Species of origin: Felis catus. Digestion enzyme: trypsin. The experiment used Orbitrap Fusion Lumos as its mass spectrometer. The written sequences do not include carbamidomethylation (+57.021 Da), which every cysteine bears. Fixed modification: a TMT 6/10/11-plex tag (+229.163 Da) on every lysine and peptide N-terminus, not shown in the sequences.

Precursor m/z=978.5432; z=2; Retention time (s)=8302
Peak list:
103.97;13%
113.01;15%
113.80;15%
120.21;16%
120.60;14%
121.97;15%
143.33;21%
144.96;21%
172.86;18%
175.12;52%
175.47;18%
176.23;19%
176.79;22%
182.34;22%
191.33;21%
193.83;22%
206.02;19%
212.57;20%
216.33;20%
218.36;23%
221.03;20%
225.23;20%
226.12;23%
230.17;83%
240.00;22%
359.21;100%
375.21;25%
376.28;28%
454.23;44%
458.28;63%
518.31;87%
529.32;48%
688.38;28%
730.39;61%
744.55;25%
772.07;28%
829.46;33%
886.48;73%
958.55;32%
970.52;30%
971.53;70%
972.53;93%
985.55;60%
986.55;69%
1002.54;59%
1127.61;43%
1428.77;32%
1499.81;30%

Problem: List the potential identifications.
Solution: EVASNVGVPLQDLMVR, probability 99%

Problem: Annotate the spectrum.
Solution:
- 175.12: y1
- 230.17: whole tag
- 359.21: b1
- 454.23: int. PLQD
- 458.28: b2
- 518.31: y4
- 529.32: b3
- 730.39: b5
- 829.46: b6
- 886.48: b7
- 971.53: y8
- 985.55: b8
- 986.55: b8 isotope
- 1127.61: y10

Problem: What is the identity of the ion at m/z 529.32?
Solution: The peak at m/z 529.32 belongs to b3, i.e. the first 3 residues (EVA), charge 1+.

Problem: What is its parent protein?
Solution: Aspartyl aminopeptidase (DNPEP, A0ABI7XXC0), residues 411 to 426.